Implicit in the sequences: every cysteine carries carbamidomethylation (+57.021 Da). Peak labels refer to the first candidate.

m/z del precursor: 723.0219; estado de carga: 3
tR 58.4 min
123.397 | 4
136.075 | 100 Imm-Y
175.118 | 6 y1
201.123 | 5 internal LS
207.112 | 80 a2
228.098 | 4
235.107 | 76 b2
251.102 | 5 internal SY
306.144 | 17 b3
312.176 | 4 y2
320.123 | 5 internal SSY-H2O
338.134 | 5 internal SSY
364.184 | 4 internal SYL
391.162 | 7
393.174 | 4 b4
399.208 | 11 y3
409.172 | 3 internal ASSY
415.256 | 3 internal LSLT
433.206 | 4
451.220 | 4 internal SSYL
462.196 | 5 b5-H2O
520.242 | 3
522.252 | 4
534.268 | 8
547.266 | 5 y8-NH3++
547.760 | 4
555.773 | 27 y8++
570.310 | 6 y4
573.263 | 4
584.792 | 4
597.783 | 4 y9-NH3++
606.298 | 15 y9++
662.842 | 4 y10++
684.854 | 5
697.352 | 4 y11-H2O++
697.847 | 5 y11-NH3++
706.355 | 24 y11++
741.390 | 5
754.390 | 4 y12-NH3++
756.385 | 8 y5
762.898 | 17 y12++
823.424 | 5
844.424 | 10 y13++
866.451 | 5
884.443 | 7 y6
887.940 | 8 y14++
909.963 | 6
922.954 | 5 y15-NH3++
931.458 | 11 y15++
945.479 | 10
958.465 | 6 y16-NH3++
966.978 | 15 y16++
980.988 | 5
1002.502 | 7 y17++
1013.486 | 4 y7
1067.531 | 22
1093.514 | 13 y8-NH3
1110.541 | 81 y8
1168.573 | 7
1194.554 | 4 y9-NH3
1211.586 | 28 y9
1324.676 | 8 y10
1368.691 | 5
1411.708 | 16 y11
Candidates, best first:
1. YAASSYLSLTPEQWK[Carbamyl]SHR - fairly high
Modifications: carbamylation on K15
Chemical formula: C97H143N27O30
Calculated monoisotopic mass: 2166.0494 Da
Precursor error: -2.6 ppm
Intensity explained: 85%
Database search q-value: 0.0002
Residues the ladder does not order: none

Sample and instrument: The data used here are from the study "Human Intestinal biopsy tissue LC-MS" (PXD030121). The sample comes from Homo sapiens. Sample details: material: colon biopsy tissue; clinical group: severe ulcerative colitis; treatment: none (no infliximab history). The peptides result from digestion with trypsin. Acquisition: HCD on Orbitrap Exploris 480.